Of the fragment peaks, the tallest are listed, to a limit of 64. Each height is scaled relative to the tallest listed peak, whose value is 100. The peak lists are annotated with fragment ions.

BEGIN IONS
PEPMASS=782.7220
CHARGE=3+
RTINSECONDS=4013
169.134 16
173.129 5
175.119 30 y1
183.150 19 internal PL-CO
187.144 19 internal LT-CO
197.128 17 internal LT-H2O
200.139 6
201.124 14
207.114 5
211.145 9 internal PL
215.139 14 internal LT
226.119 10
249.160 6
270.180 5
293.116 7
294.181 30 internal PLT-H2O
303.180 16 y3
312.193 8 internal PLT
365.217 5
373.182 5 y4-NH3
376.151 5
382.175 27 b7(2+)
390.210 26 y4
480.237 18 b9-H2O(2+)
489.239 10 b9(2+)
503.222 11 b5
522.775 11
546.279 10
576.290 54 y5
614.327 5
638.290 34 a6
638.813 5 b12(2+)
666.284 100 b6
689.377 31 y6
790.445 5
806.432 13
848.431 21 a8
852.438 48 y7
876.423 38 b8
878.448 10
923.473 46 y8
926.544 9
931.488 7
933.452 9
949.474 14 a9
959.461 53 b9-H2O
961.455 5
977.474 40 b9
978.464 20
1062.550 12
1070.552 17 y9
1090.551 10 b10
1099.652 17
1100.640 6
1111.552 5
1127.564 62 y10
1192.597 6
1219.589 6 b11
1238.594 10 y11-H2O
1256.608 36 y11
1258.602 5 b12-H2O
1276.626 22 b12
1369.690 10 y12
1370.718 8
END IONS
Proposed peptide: DRSSGYPLTIEGFAYLWSGAR
Est. probability: 0.99
Competing matches: none in contention
Formula: C107H156N28O32
Monoisotopic mass: 2345.1440 Da
Mass error: +0.1 ppm
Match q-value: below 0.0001
Source protein: Heterogeneous nuclear ribonucleoprotein U-like protein 1 (HNRNPUL1, Q9BUJ2)
Species: Homo sapiens
Order taken from the database: D1-G5, G19-A20

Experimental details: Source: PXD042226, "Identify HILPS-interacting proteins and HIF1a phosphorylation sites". organism=Homo sapiens. Sample details: material: in vitro kinase reaction (recombinant GST-HIF1a); treatment: kinase: PLK1 T210D (active). For digestion, trypsin was used. Data were collected with HCD fragmentation on Q Exactive.